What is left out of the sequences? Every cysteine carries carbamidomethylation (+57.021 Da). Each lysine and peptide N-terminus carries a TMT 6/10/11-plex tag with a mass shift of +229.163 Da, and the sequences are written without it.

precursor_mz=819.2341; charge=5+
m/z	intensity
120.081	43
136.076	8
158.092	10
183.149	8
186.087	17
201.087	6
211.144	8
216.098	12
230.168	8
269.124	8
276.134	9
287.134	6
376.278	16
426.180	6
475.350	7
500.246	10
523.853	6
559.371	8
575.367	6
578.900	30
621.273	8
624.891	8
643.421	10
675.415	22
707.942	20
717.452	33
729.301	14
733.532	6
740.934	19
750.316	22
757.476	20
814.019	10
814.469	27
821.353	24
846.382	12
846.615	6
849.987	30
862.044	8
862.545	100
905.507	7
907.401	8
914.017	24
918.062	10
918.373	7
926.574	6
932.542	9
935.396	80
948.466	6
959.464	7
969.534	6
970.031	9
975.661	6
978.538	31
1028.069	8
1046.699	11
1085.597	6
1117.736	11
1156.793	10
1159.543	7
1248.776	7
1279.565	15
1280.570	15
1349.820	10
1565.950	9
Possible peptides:
* CCAEANPPACYGTVLAEFQPLVEEPKNLVK (90%)
Mods: only the fixed ones; Calculated mass: 4091.1139 Da; Mass error: +4.9 ppm; Share of listed intensity explained: 53%; From protein: Albumin (Alb, P07724); Observed mass: 4091.134 Da; Order taken from the database: C1-A3, P7-F18, P25-L28
Peak identities: 862.55 (y11^2+); 935.40 (b6); 120.08 (immonium F); 578.90 (y6^2+); 821.35 (b5); 750.32 (b4); 757.48 (y9^2+); 707.94 (y8^2+); 186.09 (AN internal); 376.28 (y1); 814.02 (y10^2+); 158.09 (AN-28 internal); 643.42 (y7^2+); 918.06 (y12-17^2+); 1156.79 (y6); 276.13 (FQ internal); 907.40 (a6); 136.08 (immonium Y); 183.15 (PL-28 internal); 621.27 (b3); 211.14 (PL internal); 918.37 (b6-17); 475.35 (y2); 201.09 (AE internal); 575.37 (y11^3+); 926.57 (y12^2+); 426.18 (PPAC internal)

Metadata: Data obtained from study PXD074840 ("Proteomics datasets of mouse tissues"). The origin of the sample is Mus musculus. Recorded for this sample: strain: C57BL/6N; sex: male and female mixed in TMT set. Digestion enzyme: trypsin. Acquisition details: instrument Orbitrap Exploris 240, fragmentation HCD.